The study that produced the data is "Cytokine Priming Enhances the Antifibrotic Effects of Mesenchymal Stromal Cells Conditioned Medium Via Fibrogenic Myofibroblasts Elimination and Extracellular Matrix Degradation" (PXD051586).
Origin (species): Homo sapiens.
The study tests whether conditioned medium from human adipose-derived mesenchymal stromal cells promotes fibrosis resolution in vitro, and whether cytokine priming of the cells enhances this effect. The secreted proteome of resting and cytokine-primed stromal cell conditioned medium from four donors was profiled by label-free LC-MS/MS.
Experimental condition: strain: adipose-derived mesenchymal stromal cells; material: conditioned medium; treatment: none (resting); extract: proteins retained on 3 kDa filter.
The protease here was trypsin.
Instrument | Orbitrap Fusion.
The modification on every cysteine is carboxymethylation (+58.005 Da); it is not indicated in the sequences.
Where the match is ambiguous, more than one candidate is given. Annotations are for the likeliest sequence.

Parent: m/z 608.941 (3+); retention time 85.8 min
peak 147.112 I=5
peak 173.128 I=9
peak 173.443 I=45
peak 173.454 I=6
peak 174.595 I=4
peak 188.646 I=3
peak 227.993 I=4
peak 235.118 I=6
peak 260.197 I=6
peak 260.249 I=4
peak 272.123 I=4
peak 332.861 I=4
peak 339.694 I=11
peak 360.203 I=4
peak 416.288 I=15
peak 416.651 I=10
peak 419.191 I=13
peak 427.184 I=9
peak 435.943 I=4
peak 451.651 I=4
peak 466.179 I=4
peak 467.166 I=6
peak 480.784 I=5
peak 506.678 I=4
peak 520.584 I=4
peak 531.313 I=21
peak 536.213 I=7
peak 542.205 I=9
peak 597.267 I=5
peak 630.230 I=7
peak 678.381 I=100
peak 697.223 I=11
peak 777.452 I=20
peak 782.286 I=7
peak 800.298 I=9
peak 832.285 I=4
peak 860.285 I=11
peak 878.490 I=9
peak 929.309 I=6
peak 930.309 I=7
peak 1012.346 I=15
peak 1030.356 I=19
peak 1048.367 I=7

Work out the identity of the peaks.
147.112 [y1]; 260.197 [y2]; 416.288 [y3]; 531.313 [y4]; 678.381 [y5]; 339.694 [y5^2]; 777.452 [y6]; 878.490 [y7]; 536.213 [b5]; 697.223 [b6]; 860.285 [b7]; 1048.367 [b9]; 929.309 [b8-H2O]; 1030.356 [b9-H2O]; 235.118 [internal-PH]; 272.123 [internal-DK[Formyl]]; 419.191 [internal-FDK[Formyl]]; 630.230 [internal-PHACY]; 930.309 [b8-H2O+i]

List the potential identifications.
DDPHACYSTVFDK[Formyl]LK, good, 90%